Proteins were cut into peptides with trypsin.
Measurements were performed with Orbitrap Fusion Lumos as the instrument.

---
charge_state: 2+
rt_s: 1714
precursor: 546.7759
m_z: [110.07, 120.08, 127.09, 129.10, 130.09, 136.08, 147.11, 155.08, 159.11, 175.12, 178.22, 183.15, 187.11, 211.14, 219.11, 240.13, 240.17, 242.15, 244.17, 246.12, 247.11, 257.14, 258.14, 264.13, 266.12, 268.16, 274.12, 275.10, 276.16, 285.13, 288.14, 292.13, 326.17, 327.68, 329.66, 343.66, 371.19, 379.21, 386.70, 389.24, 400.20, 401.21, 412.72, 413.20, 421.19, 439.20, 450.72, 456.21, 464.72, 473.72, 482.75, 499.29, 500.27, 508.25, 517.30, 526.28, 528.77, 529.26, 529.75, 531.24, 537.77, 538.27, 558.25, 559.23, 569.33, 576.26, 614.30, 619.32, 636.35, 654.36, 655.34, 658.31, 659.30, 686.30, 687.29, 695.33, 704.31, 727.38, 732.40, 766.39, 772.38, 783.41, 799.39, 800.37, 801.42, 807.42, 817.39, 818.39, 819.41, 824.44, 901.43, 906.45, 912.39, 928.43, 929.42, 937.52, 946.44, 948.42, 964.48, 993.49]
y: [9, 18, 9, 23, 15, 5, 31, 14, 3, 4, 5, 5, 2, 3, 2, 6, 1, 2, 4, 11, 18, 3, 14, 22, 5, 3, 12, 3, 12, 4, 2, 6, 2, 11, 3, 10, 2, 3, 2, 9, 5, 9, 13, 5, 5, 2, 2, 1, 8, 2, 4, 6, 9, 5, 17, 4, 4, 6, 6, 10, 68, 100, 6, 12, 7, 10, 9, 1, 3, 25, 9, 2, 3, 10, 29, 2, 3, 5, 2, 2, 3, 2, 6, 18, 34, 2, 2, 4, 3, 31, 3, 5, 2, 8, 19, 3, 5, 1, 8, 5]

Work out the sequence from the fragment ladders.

Taking the precursor at m/z 546.7759 with its charge of 2+, we get a neutral mass of 1091.537 Da.

The y ladder begins at 19.018 (water plus a proton) and is read from the C-terminus:
y1 147.11: +128.09 = K
y2 276.16: +129.05 = E
y3 389.24: +113.08 = L/I
y4 517.30: +128.06 = Q
y5 654.36: +137.06 = H
y6 801.42: +147.06 = F
y7 964.48: +163.06 = Y
From the last y ion up to MH+: 128.06 = Q

Stepping through the b ions from the N-terminus, beginning from a proton (1.007):
b2 292.13: +291.12 = perhaps Q + Y (order unknown)
b3 439.20: +147.07 = F
b4 576.26: +137.06 = H
b5 704.31: +128.05 = Q
b6 817.39: +113.08 = L/I
b7 946.44: +129.05 = E
Taking water and the last b ion from MH+ leaves 128.09 = K

The peptide QYFHQLEK is the match, with a theoretical mass of 1091.540 Da. The steps do not tell L from I, so the letters chosen there are not shown by the ladders.

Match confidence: 99%
Peak assignments: 147.11 = y1; 276.16 = y2; 389.24 = y3; 517.30 = y4; 654.36 = y5; 327.68 = y5²⁺; 801.42 = y6; 401.21 = y6²⁺; 964.48 = y7; 482.75 = y7²⁺; 292.13 = b2; 439.20 = b3; 576.26 = b4; 704.31 = b5; 817.39 = b6; 946.44 = b7; 473.72 = b7²⁺; 129.10 = y1-H2O; 130.09 = y1-NH3; 258.14 = y2-H2O; 499.29 = y4-H2O; 500.27 = y4-NH3; 636.35 = y5-H2O; 783.41 = y6-H2O; 274.12 = b2-H2O; 275.10 = b2-NH3; 421.19 = b3-H2O; 558.25 = b4-H2O; 559.23 = b4-NH3; 686.30 = b5-H2O; 687.29 = b5-NH3; 343.66 = b5-H2O²⁺; 799.39 = b6-H2O; 800.37 = b6-NH3; 400.20 = b6-H2O²⁺; 928.43 = b7-H2O; 929.42 = b7-NH3; 464.72 = b7-H2O²⁺; 264.13 = a2; 537.77 = prec-H2O²⁺; 538.27 = prec-NH3²⁺; 242.15 = internal QL; 257.14 = internal FH-CO; 266.12 = internal HQ; 285.13 = internal FH; 371.19 = internal QLE; 379.21 = internal HQL; 413.20 = internal FHQ; 508.25 = internal HQLE; 526.28 = internal FHQL; 110.07 = immonium H; 120.08 = immonium F; 136.08 = immonium Y